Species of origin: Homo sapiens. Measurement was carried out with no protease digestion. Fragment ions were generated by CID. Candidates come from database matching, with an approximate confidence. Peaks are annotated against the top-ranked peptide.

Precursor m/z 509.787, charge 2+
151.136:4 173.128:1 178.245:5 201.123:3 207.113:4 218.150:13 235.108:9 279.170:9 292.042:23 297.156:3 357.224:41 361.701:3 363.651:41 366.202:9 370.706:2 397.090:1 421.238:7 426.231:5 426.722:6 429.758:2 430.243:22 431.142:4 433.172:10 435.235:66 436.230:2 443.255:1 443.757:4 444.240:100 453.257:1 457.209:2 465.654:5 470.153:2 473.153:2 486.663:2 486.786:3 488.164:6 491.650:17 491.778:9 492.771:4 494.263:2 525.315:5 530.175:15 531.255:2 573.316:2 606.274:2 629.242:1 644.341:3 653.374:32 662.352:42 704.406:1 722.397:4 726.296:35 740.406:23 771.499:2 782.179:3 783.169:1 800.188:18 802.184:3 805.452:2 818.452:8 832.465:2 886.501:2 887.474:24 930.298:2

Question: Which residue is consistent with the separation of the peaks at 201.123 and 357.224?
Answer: Delta = 156.101; match: arginine (R) (residue mass 156.101).

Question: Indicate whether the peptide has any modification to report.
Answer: No, nothing to report.

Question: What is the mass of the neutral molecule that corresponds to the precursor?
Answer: Result 1017.559 Da; calc: (m/z − 1.00728) × 2.

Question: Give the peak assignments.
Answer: y2 (279.17), y3 (366.20), y4 (494.26), y6 (662.35), y7 (818.45), b2 (201.12), b3 (357.22), b5 (525.32), b6 (653.37), b7 (740.41), b7++ (370.71), b8 (887.47), b8++ (444.24), y6-H2O (644.34), b7-H2O (722.40), b7-H2O++ (361.70), b8-H2O++ (435.24), a2 (173.13), SF-CO internal (207.11), SF internal (235.11), PAQ internal (297.16), RPAQ internal (453.26), PAQSF internal (531.26)

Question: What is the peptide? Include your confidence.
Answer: SLRPAQSFL
Est. probability: 99%

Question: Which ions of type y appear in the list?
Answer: y2, y3, y4, y6 and y7.

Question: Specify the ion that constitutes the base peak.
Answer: At m/z 444.240: b8++, corresponding to the first 8 residues (SLRPAQSF), charge 2+.

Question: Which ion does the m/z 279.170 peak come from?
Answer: The annotation at m/z 279.170 is y2, which stands for the last 2 residues (FL), charge 1+.